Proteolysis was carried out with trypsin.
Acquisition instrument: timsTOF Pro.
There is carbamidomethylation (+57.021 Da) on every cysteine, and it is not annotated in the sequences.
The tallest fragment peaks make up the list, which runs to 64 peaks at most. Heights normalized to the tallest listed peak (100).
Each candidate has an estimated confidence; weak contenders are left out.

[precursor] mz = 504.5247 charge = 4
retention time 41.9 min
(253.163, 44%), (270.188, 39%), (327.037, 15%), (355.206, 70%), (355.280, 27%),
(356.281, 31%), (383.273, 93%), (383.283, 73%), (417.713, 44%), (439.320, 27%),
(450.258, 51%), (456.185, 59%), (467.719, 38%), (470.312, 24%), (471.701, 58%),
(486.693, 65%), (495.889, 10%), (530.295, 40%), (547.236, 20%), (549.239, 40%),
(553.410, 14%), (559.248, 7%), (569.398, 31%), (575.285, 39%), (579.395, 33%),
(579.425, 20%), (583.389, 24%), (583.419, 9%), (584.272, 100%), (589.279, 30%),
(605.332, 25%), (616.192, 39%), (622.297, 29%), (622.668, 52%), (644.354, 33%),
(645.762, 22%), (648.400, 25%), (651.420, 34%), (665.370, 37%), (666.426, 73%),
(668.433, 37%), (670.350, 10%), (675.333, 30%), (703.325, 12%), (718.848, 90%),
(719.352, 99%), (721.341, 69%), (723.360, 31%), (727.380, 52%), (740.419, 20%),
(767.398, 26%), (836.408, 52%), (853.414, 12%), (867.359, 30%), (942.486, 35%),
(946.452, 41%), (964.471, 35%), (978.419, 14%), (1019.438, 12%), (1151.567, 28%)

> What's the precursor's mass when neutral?
2014.070 Da, i.e. (m/z − 1.00728) × 4.

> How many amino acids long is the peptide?
Its length is 17 residues.

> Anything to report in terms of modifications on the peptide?
No, nothing to report.

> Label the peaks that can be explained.
355.206 → y3 +HAK
584.272 → y5 +ND
721.341 → y6 +H
417.713 → y7^2 +L
575.285 → y9^2 +WE
675.333 → y11^2 +LS
718.848 → y12^2 +S
270.188 → b2 +LR
383.273 → b3 +L
579.395 → b5 +PV
666.426 → b6 +S
703.325 → y6-H2O
946.452 → y8-NH3
942.486 → y16-H2O^2
253.163 → b2-NH3
355.280 → a3
670.350 → PVSLSW internal
719.352 → y12^2+i

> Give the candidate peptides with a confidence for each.
LRLPVSLSWELHNDHAK (99%)

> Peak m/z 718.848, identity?
Ion: y12^2. m/z: 718.848. Corresponds to the last 12 residues (SLSWELHNDHAK), charge 2+.